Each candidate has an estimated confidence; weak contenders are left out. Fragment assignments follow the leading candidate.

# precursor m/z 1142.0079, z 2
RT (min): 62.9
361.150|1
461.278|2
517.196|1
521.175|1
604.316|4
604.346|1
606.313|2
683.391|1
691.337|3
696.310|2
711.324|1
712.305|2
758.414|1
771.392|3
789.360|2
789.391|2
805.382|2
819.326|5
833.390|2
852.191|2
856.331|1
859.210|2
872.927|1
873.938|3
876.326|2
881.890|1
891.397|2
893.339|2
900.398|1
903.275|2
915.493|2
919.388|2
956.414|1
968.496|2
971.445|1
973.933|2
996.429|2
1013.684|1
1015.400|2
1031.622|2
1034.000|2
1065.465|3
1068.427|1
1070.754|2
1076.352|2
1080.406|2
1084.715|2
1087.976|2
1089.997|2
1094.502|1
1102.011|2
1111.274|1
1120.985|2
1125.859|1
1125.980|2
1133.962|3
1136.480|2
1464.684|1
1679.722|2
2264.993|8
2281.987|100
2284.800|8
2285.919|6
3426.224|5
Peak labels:
604.316  y5
691.337  y6 +S
805.382  y7 +N
1464.684  y12
789.391  y13(2+) +I
819.326  b7
1065.465  b9 +VF
1679.722  b14
900.398  b8-H2O
Putative peptide: TDQNSC(+57.02)IVFYSYNSPC(+57.02)VTK
Match confidence: 90%
Modified residues: carbamidomethylation on C6 and carbamidomethylation on C16; Formula: C98H147N25O34S2; Precursor mass error: +1.3 ppm; Explained intensity: 10%; Bond coverage: 6 of 18; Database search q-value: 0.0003; Measured neutral mass: 2282.001 Da; Residues whose order the peaks leave open: T1-C6, V8-F9, Y10-Y12, P15-K19

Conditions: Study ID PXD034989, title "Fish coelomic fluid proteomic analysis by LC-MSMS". Digest: trypsin. Mass spectrometer: timsTOF Pro.